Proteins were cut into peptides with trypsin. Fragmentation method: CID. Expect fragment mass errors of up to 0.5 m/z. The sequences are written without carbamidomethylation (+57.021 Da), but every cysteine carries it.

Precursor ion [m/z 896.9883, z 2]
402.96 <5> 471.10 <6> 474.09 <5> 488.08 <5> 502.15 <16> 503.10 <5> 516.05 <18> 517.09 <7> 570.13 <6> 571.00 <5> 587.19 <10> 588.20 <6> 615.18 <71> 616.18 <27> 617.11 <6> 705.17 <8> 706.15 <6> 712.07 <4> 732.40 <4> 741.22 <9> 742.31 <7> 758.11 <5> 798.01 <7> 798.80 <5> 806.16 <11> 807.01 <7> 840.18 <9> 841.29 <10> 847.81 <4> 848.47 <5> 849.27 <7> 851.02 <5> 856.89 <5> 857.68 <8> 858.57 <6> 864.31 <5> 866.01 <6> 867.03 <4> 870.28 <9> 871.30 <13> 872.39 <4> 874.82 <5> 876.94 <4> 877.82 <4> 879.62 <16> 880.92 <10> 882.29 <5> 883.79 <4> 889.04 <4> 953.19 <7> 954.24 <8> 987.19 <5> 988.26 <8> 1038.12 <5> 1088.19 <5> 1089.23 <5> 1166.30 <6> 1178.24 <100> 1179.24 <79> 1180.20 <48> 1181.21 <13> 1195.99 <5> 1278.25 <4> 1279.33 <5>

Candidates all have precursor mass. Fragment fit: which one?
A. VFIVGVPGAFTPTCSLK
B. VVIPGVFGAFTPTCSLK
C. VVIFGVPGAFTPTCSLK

The answer is C. The counts of b and y ions that match are 11 for A, 11 for B and 13 for C.

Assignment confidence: 0.99
Interpreted peaks:
y6+: 705.17
y7+: 806.16
y8+: 953.19
y11+: 1178.24
b5+: 516.05
b6+: 615.18
b9+: 840.18
a5+: 488.08
a6+: 587.19
y14++ or a8+: 741.22
b5+ 13C: 517.09
b6+ 13C: 616.18
y7+ 13C: 807.01
y11+ 13C: 1179.24